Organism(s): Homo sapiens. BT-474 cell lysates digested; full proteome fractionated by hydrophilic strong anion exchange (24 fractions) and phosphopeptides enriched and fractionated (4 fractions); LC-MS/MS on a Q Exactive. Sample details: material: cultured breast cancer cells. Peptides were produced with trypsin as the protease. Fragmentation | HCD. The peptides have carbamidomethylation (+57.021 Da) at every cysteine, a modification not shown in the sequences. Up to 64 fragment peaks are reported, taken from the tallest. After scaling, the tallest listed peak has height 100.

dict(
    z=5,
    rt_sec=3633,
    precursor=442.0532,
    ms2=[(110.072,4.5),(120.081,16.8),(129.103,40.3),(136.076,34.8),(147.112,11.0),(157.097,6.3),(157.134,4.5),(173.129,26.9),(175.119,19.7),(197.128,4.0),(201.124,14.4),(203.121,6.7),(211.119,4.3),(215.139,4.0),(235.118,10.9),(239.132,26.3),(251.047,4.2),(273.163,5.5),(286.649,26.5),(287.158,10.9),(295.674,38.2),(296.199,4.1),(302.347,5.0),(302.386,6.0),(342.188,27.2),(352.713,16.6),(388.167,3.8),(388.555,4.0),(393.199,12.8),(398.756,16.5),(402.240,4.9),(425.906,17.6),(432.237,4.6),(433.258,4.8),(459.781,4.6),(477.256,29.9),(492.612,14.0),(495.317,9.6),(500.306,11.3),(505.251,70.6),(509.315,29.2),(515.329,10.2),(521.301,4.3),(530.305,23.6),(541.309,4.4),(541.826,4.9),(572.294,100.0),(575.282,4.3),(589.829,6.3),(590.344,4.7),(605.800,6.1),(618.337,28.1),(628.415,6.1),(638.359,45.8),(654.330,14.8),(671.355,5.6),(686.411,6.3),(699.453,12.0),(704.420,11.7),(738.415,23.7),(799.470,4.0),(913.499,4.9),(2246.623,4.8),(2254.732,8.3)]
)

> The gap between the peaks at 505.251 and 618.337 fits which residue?
The gap is 113.086, which matches leucine or isoleucine (L/I), residue mass 113.084.

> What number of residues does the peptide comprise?
Number of residues: 18.

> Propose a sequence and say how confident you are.
* ARNYLLSLPHKNKVPWNR - very strong, 99%

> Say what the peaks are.
Imm-H (110.072) | Imm-Y (136.076) | int(LS-28) (173.129) | y1 (175.119) | int(VP) (197.128) | int(LS) (201.124) | b2-17 (211.119) | int(PH) (235.118) | y4^2 (286.649) | b3 (342.188) | y10^3 (425.906) | a4 (477.256) | y12^3 (492.612) | b4 (505.251) | y8^2 (521.301) | y13^3 (530.305) | y4 (572.294) | y9^2 (589.829) | a5 (590.344) | b5 (618.337) | y10^2 (638.359) | y5-17 (654.330) | y5 (671.355) | int(PHKNKV) (704.420) | y12^2 (738.415) | y7 (913.499)

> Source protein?
Mitogen-activated protein kinase 1 (MAPK1, P28482), residues 260 to 277.